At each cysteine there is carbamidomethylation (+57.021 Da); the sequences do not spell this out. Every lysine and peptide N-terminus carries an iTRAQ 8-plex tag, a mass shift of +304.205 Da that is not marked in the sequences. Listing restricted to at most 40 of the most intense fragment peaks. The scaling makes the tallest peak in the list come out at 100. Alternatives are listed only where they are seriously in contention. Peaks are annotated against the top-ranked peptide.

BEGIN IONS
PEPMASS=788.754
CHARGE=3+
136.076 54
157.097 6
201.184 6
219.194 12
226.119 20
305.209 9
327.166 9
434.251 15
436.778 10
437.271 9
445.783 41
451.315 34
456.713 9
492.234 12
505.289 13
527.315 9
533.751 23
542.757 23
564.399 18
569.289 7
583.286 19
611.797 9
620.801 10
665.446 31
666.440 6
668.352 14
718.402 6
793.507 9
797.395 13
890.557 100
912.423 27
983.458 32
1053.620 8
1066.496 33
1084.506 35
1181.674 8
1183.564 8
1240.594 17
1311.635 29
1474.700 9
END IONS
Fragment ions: [(136.076, "Y immonium"), (157.097, "internal-VG"), (226.119, "internal-PQ"), (305.209, "tag ion"), (327.166, "internal-PQT"), (434.251, "b(1)"), (436.778, "y(5)-H2O++"), (437.271, "y(5)-NH3++"), (445.783, "y(5)++"), (451.315, "y(1)"), (505.289, "b(2)"), (527.315, "y(6)++"), (564.399, "y(2)"), (665.446, "y(3)"), (668.352, "b(3)"), (718.402, "y(11)-NH3++"), (793.507, "y(4)"), (797.395, "b(4)"), (890.557, "y(5)"), (912.423, "b(5)"), (983.458, "b(6)"), (1053.620, "y(6)"), (1066.496, "b(7)-H2O"), (1084.506, "b(7)"), (1181.674, "y(8)"), (1183.564, "b(8)"), (1240.594, "b(9)"), (1311.635, "b(10)"), (1474.700, "b(11)")]
Plausible peptides:
1) EAYEDATVGAYPQTLK (0.99)
Modifications: only the fixed ones | Molecular formula: C92[13C]14H166N24[15N]2O34 | Source protein: Uncharacterized protein (PHATRDRAFT_44430, B7FU28) | Position in protein: 118-133 | Precursor neutral mass: 2363.240 Da | Order taken from the database: none

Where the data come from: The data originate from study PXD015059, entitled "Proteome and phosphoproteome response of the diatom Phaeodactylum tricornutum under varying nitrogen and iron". Biological source: Phaeodactylum tricornutum. Experimental condition: material: cells. The proteins had been digested by trypsin. The peptides were measured on LTQ Orbitrap Velos.